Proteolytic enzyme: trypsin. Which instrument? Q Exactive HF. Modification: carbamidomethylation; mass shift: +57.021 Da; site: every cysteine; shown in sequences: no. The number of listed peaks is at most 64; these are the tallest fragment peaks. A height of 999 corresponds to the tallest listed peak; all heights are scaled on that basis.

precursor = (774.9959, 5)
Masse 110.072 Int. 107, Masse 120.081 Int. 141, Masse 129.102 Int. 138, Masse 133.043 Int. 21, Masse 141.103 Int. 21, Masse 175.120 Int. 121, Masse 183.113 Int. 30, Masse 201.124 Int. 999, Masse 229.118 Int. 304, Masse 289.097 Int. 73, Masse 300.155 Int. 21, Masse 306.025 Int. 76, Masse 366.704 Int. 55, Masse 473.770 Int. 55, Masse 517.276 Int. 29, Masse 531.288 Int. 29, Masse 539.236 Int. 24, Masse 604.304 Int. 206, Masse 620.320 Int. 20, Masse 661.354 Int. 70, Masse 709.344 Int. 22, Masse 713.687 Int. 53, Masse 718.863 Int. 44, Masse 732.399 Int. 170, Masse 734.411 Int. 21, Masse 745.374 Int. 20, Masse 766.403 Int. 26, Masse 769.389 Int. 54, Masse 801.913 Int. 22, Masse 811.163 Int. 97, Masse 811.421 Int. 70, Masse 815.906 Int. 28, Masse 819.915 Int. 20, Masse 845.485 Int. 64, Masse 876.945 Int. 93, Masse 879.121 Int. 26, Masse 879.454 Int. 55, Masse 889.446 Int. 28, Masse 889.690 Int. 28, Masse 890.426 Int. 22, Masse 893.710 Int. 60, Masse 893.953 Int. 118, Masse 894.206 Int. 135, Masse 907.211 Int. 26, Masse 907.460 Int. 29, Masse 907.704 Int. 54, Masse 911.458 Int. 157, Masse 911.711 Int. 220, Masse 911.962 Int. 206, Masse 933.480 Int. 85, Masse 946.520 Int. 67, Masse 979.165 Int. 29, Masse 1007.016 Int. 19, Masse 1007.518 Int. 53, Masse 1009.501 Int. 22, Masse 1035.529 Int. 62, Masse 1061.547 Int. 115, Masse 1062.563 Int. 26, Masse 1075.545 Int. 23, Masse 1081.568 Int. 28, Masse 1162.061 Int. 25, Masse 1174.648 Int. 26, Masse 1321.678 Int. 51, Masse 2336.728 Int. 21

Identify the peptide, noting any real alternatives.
{"DLAGCIHGLSNVKLNEHFLNTTDFLDTIKSNLDR": "99%"}

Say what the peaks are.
[(175.120, "y1"), (517.276, "y4"), (604.304, "y5"), (732.399, "y6"), (366.704, "y6(2+)"), (845.485, "y7"), (946.520, "y8"), (473.770, "y8(2+)"), (1061.547, "y9"), (531.288, "y9(2+)"), (1174.648, "y10"), (661.354, "y11(2+)"), (718.863, "y12(2+)"), (769.389, "y13(2+)"), (819.915, "y14(2+)"), (876.945, "y15(2+)"), (933.480, "y16(2+)"), (1007.016, "y17(2+)"), (1075.545, "y18(2+)"), (1035.529, "y27(3+)"), (229.118, "b2"), (300.155, "b3"), (620.320, "b17(3+)"), (1009.501, "b27(3+)"), (811.421, "y14-NH3(2+)"), (201.124, "a2"), (289.097, "internal AGC"), (110.072, "immonium H"), (120.081, "immonium F"), (133.043, "immonium C(cam)")]

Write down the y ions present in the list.
y1, y4, y5, y6, y7, y8, y9, y10, y11, y12, y13, y14, y15, y16, y17, y18 and y27.

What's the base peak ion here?
The peak at m/z 201.124 is a2: the first 2 residues (DL), charge 1+, minus CO.